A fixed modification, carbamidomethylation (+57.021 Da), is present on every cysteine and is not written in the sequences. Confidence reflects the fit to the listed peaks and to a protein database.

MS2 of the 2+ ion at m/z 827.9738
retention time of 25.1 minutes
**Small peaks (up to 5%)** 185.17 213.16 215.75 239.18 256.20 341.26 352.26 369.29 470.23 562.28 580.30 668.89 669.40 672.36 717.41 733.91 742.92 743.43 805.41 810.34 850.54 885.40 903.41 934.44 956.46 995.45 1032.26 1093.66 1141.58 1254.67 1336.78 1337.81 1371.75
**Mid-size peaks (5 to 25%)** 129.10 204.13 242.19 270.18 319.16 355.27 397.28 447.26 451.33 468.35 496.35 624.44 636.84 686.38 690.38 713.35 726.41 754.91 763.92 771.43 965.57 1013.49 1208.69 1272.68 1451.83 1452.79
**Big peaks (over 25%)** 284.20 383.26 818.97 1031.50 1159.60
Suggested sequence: LGIVLKPEDKDKDGK (very high)
PTMs: none; Formula: C73H127N19O24; Calculated monoisotopic mass: 1653.9301 Da; Error: +1.8 ppm; Backbone bonds with an ion: 14 of 14; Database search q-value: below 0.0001; Source protein: Tr-type G domain-containing protein (A0A7M7G7I0); Location: 305-319; Observed mass: 1653.933 Da
Fragment matches: 204.13 = y2 +GK | 319.16 = y3 +D | 447.26 = y4 +K | 562.28 = y5 +D | 690.38 = y6 +K | 805.41 = y7 +D | 934.44 = y8 +E | 1031.50 = y9 +P | 1159.60 = y10 +K | 580.30 = y10(2+) | 1272.68 = y11 +L | 636.84 = y11(2+) | 1371.75 = y12 +V | 686.38 = y12(2+) | 742.92 = y13(2+) +I | 771.43 = y14(2+) +G | 284.20 = b3 +LGI | 383.26 = b4 +V | 496.35 = b5 +L | 624.44 = b6 +K | 850.54 = b8 +PE | 965.57 = b9 +D | 1093.66 = b10 +K | 1208.69 = b11 +D | 1336.78 = b12 +K | 668.89 = b12(2+) | 726.41 = b13(2+) +D | 754.91 = b14(2+) +G | 129.10 = y1-18 | 672.36 = y6-18 | 1013.49 = y9-18 | 1141.58 = y10-18 | 1254.67 = y11-18 | 733.91 = y13-18(2+) | 717.41 = b13-18(2+) | 256.20 = a3 | 355.27 = a4 | 468.35 = a5 | 818.97 = precursor-18(2+) | 185.17 = internal IV-28 | 213.16 = internal IV | 242.19 = internal LK | 270.18 = internal GIV | 470.23 = internal KPED | 713.35 = internal PEDKDK

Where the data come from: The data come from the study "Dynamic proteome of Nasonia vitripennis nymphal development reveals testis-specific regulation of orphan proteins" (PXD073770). The biological source of the sample is Nasonia vitripennis. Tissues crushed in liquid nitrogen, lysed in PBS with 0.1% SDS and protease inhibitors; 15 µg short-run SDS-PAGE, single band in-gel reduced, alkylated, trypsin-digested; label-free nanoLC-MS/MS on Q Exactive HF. The peptides result from digestion with trypsin. Instrument used: Q Exactive HF.